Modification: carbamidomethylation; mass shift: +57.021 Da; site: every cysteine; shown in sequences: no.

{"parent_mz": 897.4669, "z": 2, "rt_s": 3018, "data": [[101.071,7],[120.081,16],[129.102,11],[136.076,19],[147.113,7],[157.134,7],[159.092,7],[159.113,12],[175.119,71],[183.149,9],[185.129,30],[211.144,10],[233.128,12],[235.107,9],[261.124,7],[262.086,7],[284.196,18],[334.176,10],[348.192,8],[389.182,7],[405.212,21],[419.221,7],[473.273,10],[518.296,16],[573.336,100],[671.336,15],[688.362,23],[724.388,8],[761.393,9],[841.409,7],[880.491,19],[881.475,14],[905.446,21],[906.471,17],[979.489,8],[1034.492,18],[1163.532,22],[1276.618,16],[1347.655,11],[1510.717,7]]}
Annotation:
imm. Y 136.076
a2 157.134
imm. W 159.092
y1 175.119
b2 185.129
int(YA) 235.107
b3 284.196
int(AVY) 334.176
int(YAL) 348.192
y3 405.212
b5 518.296
y6 761.393
y8 905.446
y9 1034.492
y10 1163.532
b12 1276.618
y12 1347.655
y13 1510.717
Interpretation: LAVYALEEGSGWITER
P(correct): 90%
Mods: none | Precursor error: +11.0 ppm | Cleavages seen: 11 of 15 | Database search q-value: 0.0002 | Neutral mass: 1792.919 Da | Residues the ladder does not order: L1-A2, G9-S10, G11-W12, T14-E15

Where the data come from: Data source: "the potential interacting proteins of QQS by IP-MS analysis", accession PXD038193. The origin of the sample is Arabidopsis thaliana. Sample conditions: material: anthers; time: flower stage 12-15; genotype: QQS overexpression (35S:QQS-Flag); extract: anti-FLAG immunoprecipitation. The protease used was trypsin. Peptides were fragmented with HCD and the spectra were recorded on LTQ.